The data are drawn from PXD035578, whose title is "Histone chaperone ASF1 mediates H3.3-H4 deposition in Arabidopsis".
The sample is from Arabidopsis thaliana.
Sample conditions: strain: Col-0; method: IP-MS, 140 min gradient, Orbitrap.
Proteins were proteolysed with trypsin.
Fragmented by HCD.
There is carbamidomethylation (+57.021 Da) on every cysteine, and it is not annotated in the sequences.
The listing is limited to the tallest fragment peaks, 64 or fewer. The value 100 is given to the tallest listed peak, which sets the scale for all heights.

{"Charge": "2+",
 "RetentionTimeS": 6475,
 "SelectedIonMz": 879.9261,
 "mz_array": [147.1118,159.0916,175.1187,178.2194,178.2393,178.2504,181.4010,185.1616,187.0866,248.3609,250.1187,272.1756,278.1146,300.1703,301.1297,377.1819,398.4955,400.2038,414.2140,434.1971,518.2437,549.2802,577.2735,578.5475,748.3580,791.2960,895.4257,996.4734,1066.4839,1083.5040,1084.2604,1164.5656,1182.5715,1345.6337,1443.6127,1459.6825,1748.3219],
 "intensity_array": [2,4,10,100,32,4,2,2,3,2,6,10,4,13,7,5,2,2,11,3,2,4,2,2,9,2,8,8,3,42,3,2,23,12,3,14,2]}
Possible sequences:
- LWNYVSTFSNLSGDR, probability 99%
Modified residues: none | Elemental formula: C79H115N21O25 | Theoretical neutral mass: 1757.8373 Da | Precursor mass error: +0.2 ppm | Share of listed intensity explained: 55% | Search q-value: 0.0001 | Order not shown by the fragments: L1-W2, S9-L11, S12-D14
Peaks accounted for: 159.09 = imm(W), 175.12 = y1, 250.12 = internal-NY-CO, 272.18 = a2, 278.11 = internal-NY, 300.17 = b2, 301.13 = internal-WN, 377.18 = internal-NYV, 414.21 = b3, 434.20 = y4, 549.28 = a4, 577.27 = b4, 748.36 = y7, 895.43 = y8, 996.47 = y9, 1066.48 = y10-NH3, 1083.50 = y10, 1164.57 = y11-H2O, 1182.57 = y11, 1345.63 = y12, 1459.68 = y13